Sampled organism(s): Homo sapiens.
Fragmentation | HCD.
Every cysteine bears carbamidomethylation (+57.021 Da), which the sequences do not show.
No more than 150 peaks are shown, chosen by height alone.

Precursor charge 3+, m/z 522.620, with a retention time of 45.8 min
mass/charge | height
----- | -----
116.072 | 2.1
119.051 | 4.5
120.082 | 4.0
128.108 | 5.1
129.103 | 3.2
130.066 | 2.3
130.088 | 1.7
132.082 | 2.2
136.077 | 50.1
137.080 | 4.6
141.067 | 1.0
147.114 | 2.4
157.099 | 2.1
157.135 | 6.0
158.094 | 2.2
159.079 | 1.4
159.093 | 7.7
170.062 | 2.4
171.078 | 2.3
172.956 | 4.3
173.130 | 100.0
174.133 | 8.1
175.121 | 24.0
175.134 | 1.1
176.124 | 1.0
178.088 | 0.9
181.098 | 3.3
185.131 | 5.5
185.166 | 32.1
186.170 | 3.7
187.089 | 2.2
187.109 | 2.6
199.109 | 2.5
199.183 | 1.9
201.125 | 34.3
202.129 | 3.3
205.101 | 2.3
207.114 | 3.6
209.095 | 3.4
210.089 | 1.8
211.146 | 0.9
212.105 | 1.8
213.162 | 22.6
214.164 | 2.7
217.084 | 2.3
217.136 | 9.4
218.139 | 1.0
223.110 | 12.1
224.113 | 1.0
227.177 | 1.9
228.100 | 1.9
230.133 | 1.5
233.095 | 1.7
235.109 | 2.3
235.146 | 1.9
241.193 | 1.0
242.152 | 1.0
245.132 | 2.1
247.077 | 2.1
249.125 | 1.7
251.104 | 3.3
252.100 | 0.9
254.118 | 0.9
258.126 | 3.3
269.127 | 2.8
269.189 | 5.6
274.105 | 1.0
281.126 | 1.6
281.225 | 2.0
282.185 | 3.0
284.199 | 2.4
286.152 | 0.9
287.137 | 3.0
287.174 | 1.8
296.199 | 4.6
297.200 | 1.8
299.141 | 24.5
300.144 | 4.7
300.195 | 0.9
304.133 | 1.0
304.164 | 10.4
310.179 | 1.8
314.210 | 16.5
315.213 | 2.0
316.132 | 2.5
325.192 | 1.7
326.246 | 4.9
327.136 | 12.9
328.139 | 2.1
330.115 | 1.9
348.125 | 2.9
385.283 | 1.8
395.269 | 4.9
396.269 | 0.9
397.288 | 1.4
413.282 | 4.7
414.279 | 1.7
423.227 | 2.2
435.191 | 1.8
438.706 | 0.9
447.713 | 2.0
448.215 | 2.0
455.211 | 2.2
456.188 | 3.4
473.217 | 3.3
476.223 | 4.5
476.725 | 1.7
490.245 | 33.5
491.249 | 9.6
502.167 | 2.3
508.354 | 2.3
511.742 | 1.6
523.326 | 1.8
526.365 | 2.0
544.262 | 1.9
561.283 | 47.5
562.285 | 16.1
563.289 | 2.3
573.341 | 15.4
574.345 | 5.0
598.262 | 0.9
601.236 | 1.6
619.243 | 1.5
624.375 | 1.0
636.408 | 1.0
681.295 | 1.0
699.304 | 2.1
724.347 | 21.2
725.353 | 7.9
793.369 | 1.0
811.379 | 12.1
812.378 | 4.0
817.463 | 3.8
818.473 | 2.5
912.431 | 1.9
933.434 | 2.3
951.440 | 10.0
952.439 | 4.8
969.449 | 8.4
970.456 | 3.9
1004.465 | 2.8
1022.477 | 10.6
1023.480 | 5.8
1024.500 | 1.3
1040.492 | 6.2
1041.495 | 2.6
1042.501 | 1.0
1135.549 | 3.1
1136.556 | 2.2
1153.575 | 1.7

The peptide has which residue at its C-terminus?
The residue is arginine (R).

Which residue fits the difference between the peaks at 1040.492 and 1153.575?
A residue mass of 113.084, that of leucine or isoleucine (L/I), matches the observed gap of 113.083.

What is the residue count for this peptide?
Length: 14 residues.

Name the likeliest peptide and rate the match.
SLLVLAGTSYAWER
Conf.: 0.99
Other possibilities: -

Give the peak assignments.
136.077: imm(Y)
137.080: imm(Y) isotope
141.067: GT-H2O internal
157.135: LA-CO internal
158.094: y1-NH3
159.079: GT internal
159.093: imm(W)
173.130: a2
174.133: a2 isotope
175.121: y1
176.124: y1 isotope
185.131: LA internal
185.166: LV-CO internal
186.170: LV-CO internal isotope
199.183: LL-CO internal
201.125: b2
202.129: b2 isotope
207.114: YA-CO internal
213.162: LV internal
214.164: LV internal isotope
223.110: SY-CO internal
224.113: SY-CO internal isotope
227.177: LL internal
230.133: AW-CO internal
233.095: SY-H2O internal
235.109: YA internal
242.152: LAG internal
251.104: SY internal
258.126: AW internal
284.199: VLA internal
286.152: y2-H2O
287.137: y2-NH3
296.199: b3-H2O
297.200: b3-H2O isotope
304.164: y2
314.210: b3
315.213: b3 isotope
316.132: WE internal
326.246: LLV internal
385.283: a4
395.269: b4-H2O
396.269: b4-H2O isotope
397.288: LVLA internal
413.282: b4
447.713: y7-H2O 2+
448.215: y7-H2O 2+ isotope
473.217: y3-NH3
476.223: y8-H2O 2+
476.725: y8-H2O 2+ isotope
490.245: y3
491.249: y3 isotope
508.354: b5-H2O
511.742: y9-H2O 2+
526.365: b5
544.262: y4-NH3
561.283: y4
562.285: y4 isotope
563.289: y4 2nd isotope
636.408: b7-H2O
724.347: y5
725.353: y5 isotope
793.369: y6-H2O
811.379: y6
812.378: y6 isotope
912.431: y7
951.440: y8-H2O
952.439: y8-H2O isotope
969.449: y8
970.456: y8 isotope
1022.477: y9-H2O
1023.480: y9-H2O isotope
1040.492: y9
1041.495: y9 isotope
1042.501: y9 2nd isotope
1153.575: y10

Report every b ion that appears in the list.
b2, b3, b4 and b5.

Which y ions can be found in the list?
y1, y2, y3, y4, y5, y6, y7, y8, y9 and y10.

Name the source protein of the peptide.
3-hydroxyanthranilate 3,4-dioxygenase (HAAO, P46952), residues 253 to 266.